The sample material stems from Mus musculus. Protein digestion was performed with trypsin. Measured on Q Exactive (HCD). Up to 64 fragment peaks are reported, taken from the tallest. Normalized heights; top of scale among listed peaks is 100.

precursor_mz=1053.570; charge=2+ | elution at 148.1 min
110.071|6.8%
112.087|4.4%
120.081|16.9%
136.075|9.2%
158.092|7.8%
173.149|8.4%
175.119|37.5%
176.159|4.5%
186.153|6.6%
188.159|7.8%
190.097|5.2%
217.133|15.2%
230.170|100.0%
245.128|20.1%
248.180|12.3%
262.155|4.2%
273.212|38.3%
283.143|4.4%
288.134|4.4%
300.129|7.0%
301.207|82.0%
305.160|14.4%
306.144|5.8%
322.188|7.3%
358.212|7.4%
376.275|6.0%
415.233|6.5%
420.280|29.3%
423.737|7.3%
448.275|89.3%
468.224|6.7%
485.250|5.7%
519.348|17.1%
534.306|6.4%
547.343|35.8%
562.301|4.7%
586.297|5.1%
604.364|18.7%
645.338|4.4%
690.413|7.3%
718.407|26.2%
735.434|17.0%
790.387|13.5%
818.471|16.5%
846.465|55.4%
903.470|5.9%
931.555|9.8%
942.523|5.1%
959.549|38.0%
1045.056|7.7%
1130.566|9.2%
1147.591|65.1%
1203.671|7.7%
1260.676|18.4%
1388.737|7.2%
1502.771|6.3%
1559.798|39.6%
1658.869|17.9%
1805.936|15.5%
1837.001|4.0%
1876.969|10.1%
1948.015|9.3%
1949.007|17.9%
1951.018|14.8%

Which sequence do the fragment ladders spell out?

The precursor appears at m/z 1053.570 with charge 2+; its neutral mass is 2105.125 Da.

y series (read from the C-terminus; start 19.018, water plus a proton):
y1 175.119: +156.101 = R
y2 322.188: +147.069 = F
y3 485.250: +163.062 = Y
y4 586.297: +101.047 = T
y6 790.387: +204.090 = a gap, perhaps F + G
y7 903.470: +113.083 = L/I
y9 1147.591: +244.121 = a gap, perhaps F + P, or L/I + M
y10 1260.676: +113.085 = L/I
y11 1388.737: +128.061 = Q
y12 1502.771: +114.034 = N
y13 1559.798: +57.027 = G
y14 1658.869: +99.071 = V
y15 1805.936: +147.067 = F
Remaining mass between the last y ion and MH+: 300.20 = A with the terminal +229.16

b series, N-terminal end first, starting from the mass of a proton (1.007):
b1 301.207: +300.200 = A with the terminal +229.16
b2 448.275: +147.068 = F
b3 547.343: +99.068 = V
b4 604.364: +57.021 = G
b5 718.407: +114.043 = N
b6 846.465: +128.058 = Q
b7 959.549: +113.084 = L/I
b9 1203.671: +244.122 = a gap, perhaps F + P, or L/I + M

The steps fix (tmt)-AFVGNQL<gap 244.122>L<gap 204.090>TYFR, where a mass stands for residues that they leave open. Leu and Ile weigh the same, so both are written L.

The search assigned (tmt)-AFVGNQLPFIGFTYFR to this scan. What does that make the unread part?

- PF: calculated 244.121, observed 244.122
- GF: calculated 204.090, observed 204.090
Calculated mass 2105.130 Da; observed 2105.125 Da.

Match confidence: secure
Ion assignments: tag ion 230.170 | b2 448.275 | b1 301.207 | y9 1147.591 | b6 846.465 | y13 1559.798 | a1 273.212 | b7 959.549 | y1 175.119 | b3 547.343 | a2 420.280 | b5 718.407 | int PF 245.128 | b4 604.364 | y10 1260.676 | y14 1658.869 | a3 519.348 | Imm-F 120.081 | a6 818.471 | y15 1805.936 | int PF-CO 217.133 | y2-NH3 305.160 | y6 790.387 | a7 931.555 | Imm-Y 136.075 | y9-NH3 1130.566 | y1-NH3 158.092 | b9 1203.671 | parent-NH3++ 1045.056 | int LPF 358.212 | a5 690.413 | y2 322.188 | y11 1388.737 | int GNQ 300.129 | y3-NH3 468.224 | int PFIG 415.233 | y12 1502.771 | y7 903.470 | int GFT 306.144 | y3 485.250 | y4 586.297 | b7-NH3 942.523 | int PFIGF 562.301 | int GFT-H2O 288.134 | Imm-R-NH3 112.087